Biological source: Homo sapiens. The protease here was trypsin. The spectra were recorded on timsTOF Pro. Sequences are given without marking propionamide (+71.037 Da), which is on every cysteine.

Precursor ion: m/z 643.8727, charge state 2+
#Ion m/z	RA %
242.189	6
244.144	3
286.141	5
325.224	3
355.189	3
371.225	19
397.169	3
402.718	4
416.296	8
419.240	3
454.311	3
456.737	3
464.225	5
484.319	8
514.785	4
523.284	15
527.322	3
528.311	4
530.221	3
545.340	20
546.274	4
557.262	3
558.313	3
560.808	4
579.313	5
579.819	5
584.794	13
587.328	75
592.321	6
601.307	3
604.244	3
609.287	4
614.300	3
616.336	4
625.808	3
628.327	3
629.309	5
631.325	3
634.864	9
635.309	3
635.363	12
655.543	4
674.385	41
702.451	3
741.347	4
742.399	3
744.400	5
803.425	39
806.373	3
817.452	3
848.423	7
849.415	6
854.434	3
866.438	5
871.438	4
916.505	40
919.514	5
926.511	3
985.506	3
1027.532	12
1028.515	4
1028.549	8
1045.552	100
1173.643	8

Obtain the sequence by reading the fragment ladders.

The precursor, m/z 643.8727 with charge state 2+, has neutral mass 1285.731 Da.

y ladder as read from the C-terminus, with water plus a proton (19.018) as the base:
y ion 416.296: +397.278 = a gap (residues unknown)
y ion 545.340: +129.044 = E
y ion 674.385: +129.045 = E
y ion 803.425: +129.040 = E
y ion 916.505: +113.080 = L/I
y ion 1045.552: +129.047 = E
y ion 1173.643: +128.091 = K
What remains between the final y ion and the whole peptide (MH+)? 113.10 = L/I

b-ion ladder, read starting at the N-terminus, from a single proton (1.007):
b2 242.189: +241.182 = possibly K + L/I (order not shown)
b3 371.225: +129.036 = E
b4 484.319: +113.094 = L/I
b6 742.399: +258.080 = maybe E + E
b7 871.438: +129.039 = E
Whole peptide (MH+, less water) minus the last b ion: 397.29 = a gap (residues unknown)

That gives LKELEEE[gap 397.278]; these steps do not settle the rest. Mass does not tell L from I, so L stands for either.

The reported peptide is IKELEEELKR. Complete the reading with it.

LKR weighs 397.280, for the gap of 397.278.
The whole peptide comes to 1285.724 Da, against 1285.731 measured.

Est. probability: 99%
Fragment assignments: 242.189 b2 | 371.225 b3 | 416.296 y3 | 484.319 b4 | 523.284 y8^2 | 527.322 y4-H2O | 528.311 y4-NH3 | 545.340 y4 | 587.328 y9^2 | 634.864 p-H2O^2 | 635.363 p-NH3^2 | 674.385 y5 | 742.399 b6 | 803.425 y6 | 871.438 b7 | 916.505 y7 | 1027.532 y8-H2O | 1028.515 y8-NH3 | 1045.552 y8 | 1173.643 y9